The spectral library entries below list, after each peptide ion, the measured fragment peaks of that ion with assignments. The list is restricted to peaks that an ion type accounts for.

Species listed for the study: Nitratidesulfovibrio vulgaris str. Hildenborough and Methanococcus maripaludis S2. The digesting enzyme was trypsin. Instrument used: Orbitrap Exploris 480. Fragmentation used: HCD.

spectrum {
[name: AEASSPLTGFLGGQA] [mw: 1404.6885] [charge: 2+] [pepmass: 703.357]
idx|m/z (Th)|Int.|ion
1|101.071|28|immonium Q
2|102.056|11|immonium E
3|115.051|18|int. GG
4|120.081|52|immonium F
5|171.114|11|int. LG
6|173.093|24|a2
7|186.088|31|int. GQ
8|200.104|20|y2-H2O
9|201.088|100|b2
10|218.115|26|y2
11|243.110|39|int. GGQ
12|258.112|19|y3-NH3
13|272.126|36|b3
14|275.137|15|y3
15|306.146|15|int. TGF
16|312.194|16|int. PLT
17|315.132|24|y4-NH3
18|332.158|21|y4
19|356.194|18|int. LGGQ
20|359.162|10|b4
21|445.243|31|y5
22|446.193|14|b5
23|516.283|18|int. PLTGF
24|592.314|10|y6
25|629.370|22|int. PLTGFL
26|649.331|20|y7
27|656.330|9|b7
28|739.369|12|b8-H2O
29|750.380|23|y8
30|814.394|17|b9
31|942.509|10|y10-H2O
32|960.521|57|y10
33|1056.547|10|b11-H2O
34|1074.550|11|b11
}
P(correct): 0.99

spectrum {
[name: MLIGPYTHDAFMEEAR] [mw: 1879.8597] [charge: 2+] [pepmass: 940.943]
idx|m/z (Th)|Int.|ion
1|104.053|6|immonium M
2|110.072|7|immonium H
3|136.076|8|immonium Y
4|175.120|21|y1
5|217.138|31|a2
6|245.133|31|b2
7|246.159|13|y2
8|415.238|5|b4
9|504.242|5|y4
10|603.767|11|y10 2+
11|635.281|8|y5
12|724.818|6|y12-H2O 2+
13|733.826|41|y12 2+
14|753.329|9|y13-H2O 2+
15|762.337|100|y13 2+
16|782.349|9|y6
17|818.879|52|y14 2+
18|853.391|23|y7
19|875.421|14|y15 2+
20|968.418|27|y8
21|1105.480|39|y9
22|1206.527|25|y10
23|1369.587|9|y11
24|1466.643|25|y12
25|1523.666|32|y13
}
P(correct): 0.99